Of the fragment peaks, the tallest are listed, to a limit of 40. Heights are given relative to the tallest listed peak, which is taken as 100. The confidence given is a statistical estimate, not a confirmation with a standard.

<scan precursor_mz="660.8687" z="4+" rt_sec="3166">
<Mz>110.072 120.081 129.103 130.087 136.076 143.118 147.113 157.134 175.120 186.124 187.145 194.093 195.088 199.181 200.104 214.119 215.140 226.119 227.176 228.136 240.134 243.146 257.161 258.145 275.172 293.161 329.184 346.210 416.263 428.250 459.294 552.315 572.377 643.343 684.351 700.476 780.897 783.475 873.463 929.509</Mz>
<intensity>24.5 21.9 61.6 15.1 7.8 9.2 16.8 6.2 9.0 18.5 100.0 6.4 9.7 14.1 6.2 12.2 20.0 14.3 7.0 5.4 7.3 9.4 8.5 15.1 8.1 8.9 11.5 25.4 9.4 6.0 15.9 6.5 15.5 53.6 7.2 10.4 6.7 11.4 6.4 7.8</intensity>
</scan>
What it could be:
1. TLNVNKIIALGHSGFEMDKLIAQK (highly likely, 90%)
Formula: C118H198N32O34S; Explained intensity: 76%; Backbone bonds with an ion: 11 of 23; From protein: 5'-nucleotidase (NT5E, P21589); Protein positions: 209-232; Neutral mass: 2639.446 Da
Matched peaks: 110.07 immonium H | 120.08 immonium F | 129.10 y1-H2O | 130.09 y1-NH3 | 147.11 y1 | 186.12 int NV-CO | 187.15 a2 | 195.09 int GH | 199.18 int II-CO | 200.10 int AQ | 214.12 int NV | 215.14 b2 | 227.18 int II | 228.14 int LN | 243.15 int NK | 257.16 y2-H2O | 258.15 y2-NH3 | 275.17 y2 | 329.18 b3 | 346.21 y3 | 428.25 b4 | 459.29 y4 | 572.38 y5 | 700.48 y6 | 780.90 y14++ | 783.48 b7 | 929.51 y17++

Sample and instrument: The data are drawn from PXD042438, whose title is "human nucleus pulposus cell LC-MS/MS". The biological source of the sample is Homo sapiens. Sample details: material: nucleus pulposus cells; extract: co-immunoprecipitate, SDS-PAGE in-gel digest. Protein cleavage by trypsin. Acquired on Q Exactive with HCD.